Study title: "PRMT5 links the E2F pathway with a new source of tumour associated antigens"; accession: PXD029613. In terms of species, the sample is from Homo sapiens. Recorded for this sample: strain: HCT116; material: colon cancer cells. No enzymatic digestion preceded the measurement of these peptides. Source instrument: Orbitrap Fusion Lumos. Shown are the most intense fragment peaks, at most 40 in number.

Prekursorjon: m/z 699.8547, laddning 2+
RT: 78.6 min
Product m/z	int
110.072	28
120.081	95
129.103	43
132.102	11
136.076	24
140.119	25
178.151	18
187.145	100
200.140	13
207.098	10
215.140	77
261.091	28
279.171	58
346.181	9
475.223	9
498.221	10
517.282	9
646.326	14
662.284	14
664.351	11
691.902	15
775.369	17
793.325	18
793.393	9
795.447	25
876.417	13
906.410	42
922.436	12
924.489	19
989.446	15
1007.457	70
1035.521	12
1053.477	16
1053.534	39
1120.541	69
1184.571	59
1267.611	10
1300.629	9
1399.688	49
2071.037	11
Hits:
1. TLMEESGKMIFL	0.99
Modified residues: none; Chemical formula: C62H103N13O19S2; Calculated monoisotopic mass: 1397.6935 Da; Error: +1.0 ppm; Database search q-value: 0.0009; Protein match: DNA excision repair protein ERCC-6-like (ERCC6L, Q2NKX8); Position in protein: 454-465; Organism: Homo sapiens; Precursor neutral mass: 1397.695 Da; Order not fixed by the main ion series: T1-L2, S6-K8
Peak identities:
120.081  immonium F
132.102  y1
187.145  a2
215.140  b2
261.091  internal ME
279.171  y2
346.181  b3
475.223  b4
795.447  y7
876.417  b8
924.489  y8
989.446  b9-H2O
1007.457  b9
1035.521  y9-H2O
1053.534  y9
1120.541  b10
1184.571  y10
1267.611  b11